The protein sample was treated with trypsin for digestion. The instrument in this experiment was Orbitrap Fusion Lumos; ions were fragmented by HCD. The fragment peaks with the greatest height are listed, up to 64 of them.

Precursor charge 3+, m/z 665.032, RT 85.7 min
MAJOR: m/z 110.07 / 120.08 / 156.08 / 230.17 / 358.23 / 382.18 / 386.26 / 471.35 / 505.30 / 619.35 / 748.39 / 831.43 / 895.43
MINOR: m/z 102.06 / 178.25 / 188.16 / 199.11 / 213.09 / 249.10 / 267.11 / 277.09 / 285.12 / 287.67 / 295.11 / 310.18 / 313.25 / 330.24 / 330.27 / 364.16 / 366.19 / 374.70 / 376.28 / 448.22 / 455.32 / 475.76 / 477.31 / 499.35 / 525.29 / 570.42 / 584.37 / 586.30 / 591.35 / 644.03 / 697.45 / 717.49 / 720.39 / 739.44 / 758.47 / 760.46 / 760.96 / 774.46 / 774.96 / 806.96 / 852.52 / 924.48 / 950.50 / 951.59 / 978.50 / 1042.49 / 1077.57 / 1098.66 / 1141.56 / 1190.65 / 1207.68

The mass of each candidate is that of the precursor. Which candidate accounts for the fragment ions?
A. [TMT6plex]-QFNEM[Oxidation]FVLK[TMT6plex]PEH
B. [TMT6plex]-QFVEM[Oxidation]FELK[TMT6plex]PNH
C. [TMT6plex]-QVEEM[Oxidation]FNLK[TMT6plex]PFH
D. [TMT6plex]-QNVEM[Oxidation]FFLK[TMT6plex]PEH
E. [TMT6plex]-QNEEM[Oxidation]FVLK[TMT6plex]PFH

A
In terms of matched b and y ions, the counts are 14 for A, 3 for B, 2 for C, 7 for D and 2 for E.

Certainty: 99%
Annotation:
m/z 102.06: Imm-E
m/z 110.07: Imm-H
m/z 120.08: Imm-F
m/z 156.08: y1
m/z 230.17: tag ion
m/z 267.11: y2-18
m/z 277.09: internal EM[Oxidation]
m/z 285.12: y2
m/z 330.24: a1
m/z 358.23: b1
m/z 364.16: y3-18
m/z 382.18: y3
m/z 455.32: internal K[TMT6plex]P
m/z 471.35: internal LK[TMT6plex]
m/z 477.31: a2
m/z 505.30: b2
m/z 570.42: internal VLK[TMT6plex]
m/z 584.37: internal K[TMT6plex]PE
m/z 591.35: a3
m/z 619.35: b3
m/z 697.45: internal LK[TMT6plex]PE
m/z 717.49: internal FVLK[TMT6plex]
m/z 720.39: a4
m/z 739.44: y4
m/z 748.39: b4
m/z 831.43: b5-64
m/z 852.52: y5
m/z 895.43: b5
m/z 951.59: y6
m/z 978.50: b6-64
m/z 1042.49: b6
m/z 1077.57: b7-64
m/z 1098.66: y7
m/z 1141.56: b7
m/z 1190.65: b8-64